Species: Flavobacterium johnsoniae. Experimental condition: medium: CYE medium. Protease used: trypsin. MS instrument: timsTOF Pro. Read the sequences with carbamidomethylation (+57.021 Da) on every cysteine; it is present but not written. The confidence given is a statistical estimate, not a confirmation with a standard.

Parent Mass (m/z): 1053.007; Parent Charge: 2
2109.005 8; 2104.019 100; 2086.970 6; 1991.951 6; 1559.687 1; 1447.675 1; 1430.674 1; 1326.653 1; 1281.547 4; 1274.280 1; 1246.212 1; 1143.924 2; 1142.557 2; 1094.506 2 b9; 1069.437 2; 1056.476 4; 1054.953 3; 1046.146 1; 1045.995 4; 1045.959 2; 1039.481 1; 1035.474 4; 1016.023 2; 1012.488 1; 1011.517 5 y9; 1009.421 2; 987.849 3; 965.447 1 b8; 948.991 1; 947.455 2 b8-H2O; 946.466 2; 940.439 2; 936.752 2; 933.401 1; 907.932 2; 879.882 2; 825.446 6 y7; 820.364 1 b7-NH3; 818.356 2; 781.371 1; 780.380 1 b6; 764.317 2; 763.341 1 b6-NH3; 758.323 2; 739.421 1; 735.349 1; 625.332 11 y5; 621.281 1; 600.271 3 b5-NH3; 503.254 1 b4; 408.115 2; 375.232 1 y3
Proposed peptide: LNFQNYGQEGESIYSISR (0.90)
PTMs: none; Chemical formula: C92H137N25O32; Monoisotopic mass: 2103.9861 Da; Explained intensity: 16%; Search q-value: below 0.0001; Neutral mass: 2103.999 Da; Stretches of unproven order: L1-Q4, N5-Y6, G7-Q8, G10-E11, S12-I13, Y14-S15, I16-R18